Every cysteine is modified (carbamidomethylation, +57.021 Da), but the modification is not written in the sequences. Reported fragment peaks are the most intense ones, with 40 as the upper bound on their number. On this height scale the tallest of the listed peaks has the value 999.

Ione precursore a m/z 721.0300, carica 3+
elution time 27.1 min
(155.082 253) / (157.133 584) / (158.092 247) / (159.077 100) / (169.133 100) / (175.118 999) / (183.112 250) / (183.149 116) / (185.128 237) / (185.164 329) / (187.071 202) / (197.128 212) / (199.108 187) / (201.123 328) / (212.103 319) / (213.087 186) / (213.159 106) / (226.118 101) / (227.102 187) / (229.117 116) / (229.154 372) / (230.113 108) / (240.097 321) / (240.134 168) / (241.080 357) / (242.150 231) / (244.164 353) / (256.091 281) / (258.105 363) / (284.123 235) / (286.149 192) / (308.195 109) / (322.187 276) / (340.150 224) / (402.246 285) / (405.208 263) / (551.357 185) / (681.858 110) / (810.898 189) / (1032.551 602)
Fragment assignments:
- 175.12: y1
- 1032.55: y8
- 157.13: a2
- 402.25: y3
- 158.09: y1-NH3
- 185.13: b2
- 286.15: y2-NH3
- 810.90: y13(2+)
- 681.86: y11(2+)
Candidates, best first:
1. ALQEVEESSRPYLQEVQR | 90%
Mods: none
Formula: C92H149N27O33
Mass error: -6.0 ppm
Share of listed intensity explained: 33%
Cleavages seen: 6 of 17
Source protein: Prominin-2 (PROM2, Q8N271)
Protein positions: 403-420
Protein's organism: Homo sapiens
Neutral mass: 2160.068 Da

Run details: Species of origin: Homo sapiens. Conditions of this sample: material: urinary exosomes. Fragmentation: HCD.